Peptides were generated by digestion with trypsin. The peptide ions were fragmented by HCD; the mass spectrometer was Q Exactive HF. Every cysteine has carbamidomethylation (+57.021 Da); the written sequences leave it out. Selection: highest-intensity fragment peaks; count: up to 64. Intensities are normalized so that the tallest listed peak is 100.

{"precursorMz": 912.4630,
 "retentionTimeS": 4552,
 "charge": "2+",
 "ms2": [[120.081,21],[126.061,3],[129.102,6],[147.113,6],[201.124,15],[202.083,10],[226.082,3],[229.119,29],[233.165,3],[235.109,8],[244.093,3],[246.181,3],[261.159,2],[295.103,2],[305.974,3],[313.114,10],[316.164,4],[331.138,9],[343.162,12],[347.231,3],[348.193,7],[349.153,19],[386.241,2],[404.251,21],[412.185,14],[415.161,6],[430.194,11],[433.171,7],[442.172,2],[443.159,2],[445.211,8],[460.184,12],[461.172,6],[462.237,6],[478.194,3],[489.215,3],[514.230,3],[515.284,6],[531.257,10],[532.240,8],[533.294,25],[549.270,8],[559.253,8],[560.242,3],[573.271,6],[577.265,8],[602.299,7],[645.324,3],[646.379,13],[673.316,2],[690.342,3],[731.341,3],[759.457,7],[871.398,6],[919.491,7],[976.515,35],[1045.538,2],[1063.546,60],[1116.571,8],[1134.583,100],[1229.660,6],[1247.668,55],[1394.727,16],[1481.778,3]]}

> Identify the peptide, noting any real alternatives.
VENSFIASGCLIEGTVK (secure, 99%)

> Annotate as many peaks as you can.
y11+ (1134.583), y10+ (1063.546), y12+ (1247.668), y9+ (976.515), b2+ (229.119), y5+ (533.294), immonium F (120.081), y4+ (404.251), int NSF (349.153), y13+ (1394.727), a2+ (201.124), b4-H2O+ (412.185), y6+ (646.379), b3+ (343.162), b4+ (430.194), int NS (202.083), int NSF-H2O (331.138), b5-H2O+ (559.253), b5+ (577.265), int SF (235.109), y11-H2O+ (1116.571), a5+ (549.270), y8+ (919.491), int SFI (348.193), y7+ (759.457), y5-H2O+ (515.284), y1+ (147.113), y12-H2O+ (1229.660), int NSFI (462.237), y1-H2O+ (129.102), y14+ (1481.778), int EN-H2O (226.082), int EN (244.093), b5-NH3+ (560.242), int ENSF (478.194), int FI-CO (233.165), y2+ (246.181), y3+ (347.231), b6+ (690.342), int FI (261.159), y10-H2O+ (1045.538), y4-H2O+ (386.241), b6-NH3+ (673.316)

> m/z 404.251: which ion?
m/z 404.251 represents y4+, namely the last 4 residues (GTVK), charge 1+.

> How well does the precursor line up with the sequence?
With a calculated m/z of 912.4640, the error comes to -1.1 ppm.